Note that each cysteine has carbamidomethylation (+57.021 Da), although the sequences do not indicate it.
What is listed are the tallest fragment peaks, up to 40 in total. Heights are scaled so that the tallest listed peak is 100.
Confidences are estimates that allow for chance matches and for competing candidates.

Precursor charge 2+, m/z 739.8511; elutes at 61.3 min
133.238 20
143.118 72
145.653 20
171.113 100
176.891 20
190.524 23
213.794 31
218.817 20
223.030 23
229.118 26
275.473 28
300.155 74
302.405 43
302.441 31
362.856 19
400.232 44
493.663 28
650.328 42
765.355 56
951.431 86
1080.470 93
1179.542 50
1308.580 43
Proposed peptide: AVEVEWDYSPQR
Probability: 0.99
Elemental formula: C66H95N17O22
Calculated mass: 1477.6838 Da
Precursor mass error: +2.6 ppm
Intensity explained: 69%
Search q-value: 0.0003
From protein: Ceruloplasmin (CP, P00450)
Taxon: Homo sapiens
Termini: one end was not made by the enzyme
Residues the ladder does not order: A1-V2, Y8-S9, P10-R12
Matched peaks: {"400.232": "y3", "650.328": "y5", "765.355": "y6", "951.431": "y7", "1080.470": "y8", "1179.542": "y9", "1308.580": "y10", "171.113": "b2", "300.155": "b3", "143.118": "a2", "229.118": "internal VE"}

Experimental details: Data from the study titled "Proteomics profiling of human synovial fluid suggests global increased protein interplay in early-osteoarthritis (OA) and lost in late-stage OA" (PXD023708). Material from Homo sapiens was analysed. The sample: material: synovial fluid. Digest: trypsin. The instrument in this experiment was Q Exactive HF-X; ions were fragmented by HCD.